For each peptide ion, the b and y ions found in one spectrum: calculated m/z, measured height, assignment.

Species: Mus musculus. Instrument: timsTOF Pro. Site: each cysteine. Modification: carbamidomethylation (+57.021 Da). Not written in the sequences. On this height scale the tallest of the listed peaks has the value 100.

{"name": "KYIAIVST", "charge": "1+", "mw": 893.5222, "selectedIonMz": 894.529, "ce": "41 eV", "mz_array": [775.471, 688.439, 476.287, 306.166, 589.371, 490.287, 766.435, 603.371], "intensity_array": [100, 90, 74, 70, 60, 56, 33, 26], "label": ["b7", "b6", "b4", "y3", "b5", "y5", "y7", "y6"]}

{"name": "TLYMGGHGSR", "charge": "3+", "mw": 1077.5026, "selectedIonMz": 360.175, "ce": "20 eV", "mz_array": [701.315, 570.274, 351.161, 432.693, 489.235, 319.172, 864.378, 456.231, 513.253], "intensity_array": [100, 82, 74, 62, 46, 38, 31, 27, 25], "label": ["y7", "y6", "y7²⁺", "y8²⁺", "y9²⁺", "y3", "y8", "y4", "y5"]}

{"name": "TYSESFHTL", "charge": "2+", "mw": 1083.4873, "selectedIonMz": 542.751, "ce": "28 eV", "mz_array": [820.384, 733.352, 604.309, 352.150, 517.277, 370.208, 481.193, 983.447, 852.352], "intensity_array": [100, 71, 65, 56, 56, 46, 39, 38, 32], "label": ["y7", "y6", "y5", "b3", "y4", "y3", "b4", "y8", "b7"]}

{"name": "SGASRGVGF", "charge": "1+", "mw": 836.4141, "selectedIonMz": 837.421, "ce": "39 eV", "mz_array": [535.299, 516.253, 672.342, 750.389, 622.331, 615.321, 693.368, 459.231, 379.198], "intensity_array": [100, 62, 60, 60, 56, 52, 49, 44, 9], "label": ["y5", "b6", "b8", "y8", "y6", "b7", "y7", "b5", "y4"]}

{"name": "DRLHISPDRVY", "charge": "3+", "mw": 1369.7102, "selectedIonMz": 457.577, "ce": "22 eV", "mz_array": [522.278, 649.330, 736.362, 361.701, 318.185, 368.685, 849.446, 325.169, 437.251, 552.278, 545.791, 722.394, 595.325, 635.362, 385.219, 934.474], "intensity_array": [100, 65, 41, 34, 26, 20, 20, 19, 18, 18, 14, 13, 12, 9, 7, 4], "label": ["b4", "y5", "y6", "b6²⁺", "b5²⁺", "y6²⁺", "y7", "y5²⁺", "y3", "y4", "b9²⁺", "b6", "b10²⁺", "b5", "b3", "b8"]}

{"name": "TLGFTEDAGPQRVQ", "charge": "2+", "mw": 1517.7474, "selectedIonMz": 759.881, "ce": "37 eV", "mz_array": [999.485, 402.246, 1100.533, 520.277, 627.357, 530.305, 684.379, 892.405, 870.443, 649.319, 835.383, 764.346, 755.416], "intensity_array": [100, 75, 69, 68, 46, 44, 43, 38, 37, 30, 27, 23, 13], "label": ["y9", "y3", "y10", "b5", "y5", "y4", "y6", "b9", "y8", "b6", "b8", "b7", "y7"]}

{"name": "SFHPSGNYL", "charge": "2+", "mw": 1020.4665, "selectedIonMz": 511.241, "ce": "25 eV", "mz_array": [727.316, 372.167, 890.379, 295.165, 613.273, 650.314, 556.251, 934.442], "intensity_array": [100, 37, 33, 29, 25, 24, 24, 16], "label": ["b7", "b3", "b8", "y2", "b6", "y6", "b5", "y8"]}

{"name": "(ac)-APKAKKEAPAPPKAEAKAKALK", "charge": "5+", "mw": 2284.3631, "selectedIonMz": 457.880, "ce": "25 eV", "mz_array": [577.866, 429.774, 517.803, 566.330, 365.253, 331.234, 398.240, 626.393, 858.541, 459.329, 465.293, 529.340, 729.498, 530.366, 878.509, 929.578, 710.438, 658.461, 661.911, 1057.673, 538.335], "intensity_array": [100, 95, 62, 56, 53, 49, 49, 45, 40, 38, 38, 34, 30, 29, 29, 28, 28, 24, 23, 20, 19], "label": ["y11²⁺", "y8²⁺", "b10²⁺", "b11²⁺", "y7²⁺", "y3", "b7²⁺", "y12²⁺", "y8", "y4", "y9²⁺", "y10²⁺", "y7", "y5", "b17²⁺", "y9", "y14²⁺", "y6", "y13²⁺", "y10", "b5"]}

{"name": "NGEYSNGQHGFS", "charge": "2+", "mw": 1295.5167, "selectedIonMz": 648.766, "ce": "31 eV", "mz_array": [301.114, 746.322, 632.279, 833.354, 551.210, 447.199, 996.417, 464.178, 575.257], "intensity_array": [100, 71, 55, 52, 44, 28, 27, 20, 17], "label": ["b3", "y7", "y6", "y8", "b5", "y4", "y9", "b4", "y5"]}